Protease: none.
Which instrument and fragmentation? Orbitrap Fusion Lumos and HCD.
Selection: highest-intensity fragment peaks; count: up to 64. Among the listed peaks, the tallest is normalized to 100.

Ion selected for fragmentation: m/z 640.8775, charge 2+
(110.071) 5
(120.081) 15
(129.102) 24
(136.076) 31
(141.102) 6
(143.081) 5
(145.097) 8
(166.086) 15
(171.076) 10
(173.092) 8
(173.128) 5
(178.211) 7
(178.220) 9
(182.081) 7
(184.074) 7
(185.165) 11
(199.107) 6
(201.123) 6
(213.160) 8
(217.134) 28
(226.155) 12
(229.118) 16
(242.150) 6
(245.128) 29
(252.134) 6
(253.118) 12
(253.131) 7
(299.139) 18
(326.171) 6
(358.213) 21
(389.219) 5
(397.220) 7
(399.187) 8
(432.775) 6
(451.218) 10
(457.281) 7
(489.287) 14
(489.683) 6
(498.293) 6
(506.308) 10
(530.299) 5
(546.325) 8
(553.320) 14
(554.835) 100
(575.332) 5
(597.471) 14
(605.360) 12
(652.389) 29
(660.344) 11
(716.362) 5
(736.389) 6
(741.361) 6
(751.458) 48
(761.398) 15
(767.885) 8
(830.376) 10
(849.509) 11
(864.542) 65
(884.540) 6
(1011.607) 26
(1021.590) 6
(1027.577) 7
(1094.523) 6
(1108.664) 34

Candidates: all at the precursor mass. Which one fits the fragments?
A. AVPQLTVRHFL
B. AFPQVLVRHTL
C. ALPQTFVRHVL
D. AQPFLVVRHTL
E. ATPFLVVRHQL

Result: E, ATPFLVVRHQL.

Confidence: 99%
Fragment annotation: 110.07 imm H; 120.08 imm F; 145.10 a2; 173.09 b2; 185.17 internal-LV-CO; 199.11 internal-TP; 213.16 internal-LV; 217.13 internal-PF-CO; 242.15 a3; 245.13 internal-PF; 252.13 b3-H2O; 358.21 internal-PFL; 397.22 y3; 432.78 y7²⁺; 457.28 internal-PFLV; 506.31 y8²⁺; 530.30 b5; 546.33 y9-NH3²⁺; 553.32 y4; 554.84 y9²⁺; 575.33 b10²⁺; 605.36 y10²⁺; 652.39 y5; 751.46 y6; 864.54 y7; 884.54 b8; 1011.61 y8; 1021.59 b9; 1108.66 y9